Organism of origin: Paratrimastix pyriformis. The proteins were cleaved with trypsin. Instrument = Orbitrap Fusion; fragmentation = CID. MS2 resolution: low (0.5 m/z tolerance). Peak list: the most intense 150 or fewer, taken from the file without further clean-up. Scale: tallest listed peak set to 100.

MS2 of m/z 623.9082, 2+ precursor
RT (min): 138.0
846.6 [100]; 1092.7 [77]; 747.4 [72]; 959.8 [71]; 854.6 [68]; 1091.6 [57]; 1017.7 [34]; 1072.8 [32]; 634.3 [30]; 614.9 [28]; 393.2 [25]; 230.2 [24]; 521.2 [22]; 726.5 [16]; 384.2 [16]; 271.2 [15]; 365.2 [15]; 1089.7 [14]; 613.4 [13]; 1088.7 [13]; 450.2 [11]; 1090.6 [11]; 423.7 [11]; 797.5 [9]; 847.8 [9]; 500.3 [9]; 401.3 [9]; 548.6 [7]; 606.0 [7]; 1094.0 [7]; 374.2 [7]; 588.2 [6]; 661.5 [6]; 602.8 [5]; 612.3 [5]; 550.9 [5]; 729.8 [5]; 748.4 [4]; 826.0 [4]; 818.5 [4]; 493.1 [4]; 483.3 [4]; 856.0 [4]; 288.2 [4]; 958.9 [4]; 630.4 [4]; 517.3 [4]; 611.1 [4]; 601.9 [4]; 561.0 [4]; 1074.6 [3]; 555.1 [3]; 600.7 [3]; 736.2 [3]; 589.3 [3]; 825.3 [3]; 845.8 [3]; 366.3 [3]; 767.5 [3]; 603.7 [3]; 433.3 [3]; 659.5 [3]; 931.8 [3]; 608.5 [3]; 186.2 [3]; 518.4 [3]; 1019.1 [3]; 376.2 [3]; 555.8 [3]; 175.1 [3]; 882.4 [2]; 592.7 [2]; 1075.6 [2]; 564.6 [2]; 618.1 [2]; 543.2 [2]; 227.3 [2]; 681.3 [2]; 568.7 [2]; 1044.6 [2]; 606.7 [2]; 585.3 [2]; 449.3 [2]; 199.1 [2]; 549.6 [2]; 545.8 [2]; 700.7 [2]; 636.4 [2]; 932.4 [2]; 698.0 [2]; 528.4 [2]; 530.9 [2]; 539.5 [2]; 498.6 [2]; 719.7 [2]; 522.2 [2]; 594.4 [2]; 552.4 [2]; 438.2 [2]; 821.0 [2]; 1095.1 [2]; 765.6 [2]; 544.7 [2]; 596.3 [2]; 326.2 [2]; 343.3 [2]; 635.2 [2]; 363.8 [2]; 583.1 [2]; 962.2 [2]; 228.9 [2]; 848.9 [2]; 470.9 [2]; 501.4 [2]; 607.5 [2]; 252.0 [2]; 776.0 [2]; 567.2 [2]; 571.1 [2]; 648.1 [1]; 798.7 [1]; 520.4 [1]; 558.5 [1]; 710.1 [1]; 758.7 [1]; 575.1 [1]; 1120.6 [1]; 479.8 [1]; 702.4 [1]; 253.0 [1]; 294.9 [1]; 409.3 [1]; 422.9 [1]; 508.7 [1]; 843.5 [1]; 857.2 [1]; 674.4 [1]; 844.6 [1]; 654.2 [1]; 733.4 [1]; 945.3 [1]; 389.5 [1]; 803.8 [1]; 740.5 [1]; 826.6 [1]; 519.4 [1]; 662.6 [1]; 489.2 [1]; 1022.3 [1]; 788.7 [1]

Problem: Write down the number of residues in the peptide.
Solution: 9 residues.

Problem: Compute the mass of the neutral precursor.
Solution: The calculation (m/z − 1.00728) × 2 returns 1245.802 Da.

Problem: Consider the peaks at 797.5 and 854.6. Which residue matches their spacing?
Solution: The gap is 57.1, which matches glycine (G), residue mass 57.0.

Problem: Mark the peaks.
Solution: 175.1: y1 | 288.2: y2 | 401.3: y3 | 500.3: y4 | 613.4: y5 | 726.5: y6 | 797.5: y7 | 854.6: y8 | 393.2: b1 | 450.2: b2 | 521.2: b3 | 634.3: b4 | 747.4: b5 | 846.6: b6 | 1072.8: b8 | 271.2: y2-NH3 | 384.2: y3-NH3 | 483.3: y4-NH3 | 365.2: a1 | 818.5: a6 | 614.9: parent-H2O^2+ | 501.4: y4 isotope | 522.2: b3 isotope | 635.2: b4 isotope | 748.4: b5 isotope

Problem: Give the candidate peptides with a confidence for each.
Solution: [+229.1629]-YGALLVLLR
Chance of being right: 0.99

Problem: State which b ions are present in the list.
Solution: b1, b2, b3, b4, b5, b6 and b8.

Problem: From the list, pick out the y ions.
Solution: y1, y2, y3, y4, y5, y6, y7 and y8.

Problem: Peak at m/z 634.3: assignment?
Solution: The peak at m/z 634.3 is assigned to b4, which represents the first 4 residues (YGAL), charge 1+.